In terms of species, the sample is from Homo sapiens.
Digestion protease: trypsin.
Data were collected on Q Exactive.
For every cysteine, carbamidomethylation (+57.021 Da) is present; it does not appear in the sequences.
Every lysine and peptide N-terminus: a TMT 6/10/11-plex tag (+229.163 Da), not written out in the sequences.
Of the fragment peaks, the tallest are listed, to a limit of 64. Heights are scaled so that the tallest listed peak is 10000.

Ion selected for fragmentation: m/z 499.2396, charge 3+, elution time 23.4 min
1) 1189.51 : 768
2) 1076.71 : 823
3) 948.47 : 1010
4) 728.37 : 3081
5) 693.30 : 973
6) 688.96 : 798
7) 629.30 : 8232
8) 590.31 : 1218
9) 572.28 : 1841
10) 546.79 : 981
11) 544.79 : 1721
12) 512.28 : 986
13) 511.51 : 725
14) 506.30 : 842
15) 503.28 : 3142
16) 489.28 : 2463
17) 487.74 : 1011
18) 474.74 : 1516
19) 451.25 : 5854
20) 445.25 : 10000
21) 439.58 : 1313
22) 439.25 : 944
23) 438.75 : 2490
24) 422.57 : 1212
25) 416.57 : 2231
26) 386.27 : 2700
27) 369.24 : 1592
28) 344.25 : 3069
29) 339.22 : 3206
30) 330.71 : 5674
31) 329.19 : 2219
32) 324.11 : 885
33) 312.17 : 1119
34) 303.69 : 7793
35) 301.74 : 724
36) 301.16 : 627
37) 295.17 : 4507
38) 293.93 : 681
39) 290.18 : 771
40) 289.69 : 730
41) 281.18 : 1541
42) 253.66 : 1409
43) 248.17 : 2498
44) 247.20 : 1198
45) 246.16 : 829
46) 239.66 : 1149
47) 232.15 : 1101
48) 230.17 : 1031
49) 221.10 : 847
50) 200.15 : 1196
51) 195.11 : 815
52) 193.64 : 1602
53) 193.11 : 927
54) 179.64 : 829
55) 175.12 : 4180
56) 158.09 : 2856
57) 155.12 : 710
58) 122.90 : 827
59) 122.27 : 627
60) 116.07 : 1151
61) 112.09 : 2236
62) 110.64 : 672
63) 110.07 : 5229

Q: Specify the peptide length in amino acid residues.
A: It contains 11 residues.

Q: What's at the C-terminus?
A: Arginine, written R.

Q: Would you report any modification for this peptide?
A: Yes, this peptide carries phosphorylation on T3 and oxidation on M9.

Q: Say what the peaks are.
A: 110.07 = immonium H; 112.09 = immonium R-NH3; 158.09 = y1-NH3+; 175.12 = y1+; 193.64 = b1++; 230.17 = whole tag; 246.16 = y2+; 253.66 = b2-NH3++; 303.69 = b3-H3PO4++; 329.19 = y3-CH4SO+; 386.27 = b1+; 438.75 = b7-H3PO4++; 487.74 = b7++; 503.28 = b8-H3PO4++; 506.30 = b2-NH3+; 572.28 = y6-CH4SO+; 629.30 = y7-CH4SO+; 693.30 = y7+; 728.37 = y8-CH4SO+

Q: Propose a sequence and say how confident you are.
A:
1. RHT[Phospho]VGGGEM[Oxidation]AR - high, 99%

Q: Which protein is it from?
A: Proline-rich protein 14 (PRR14, Q9BWN1), residues 361 to 371.

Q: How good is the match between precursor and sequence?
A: m/z calculated: 499.2395. Resulting error: +0.3 ppm.

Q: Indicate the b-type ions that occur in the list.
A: b1 and b7.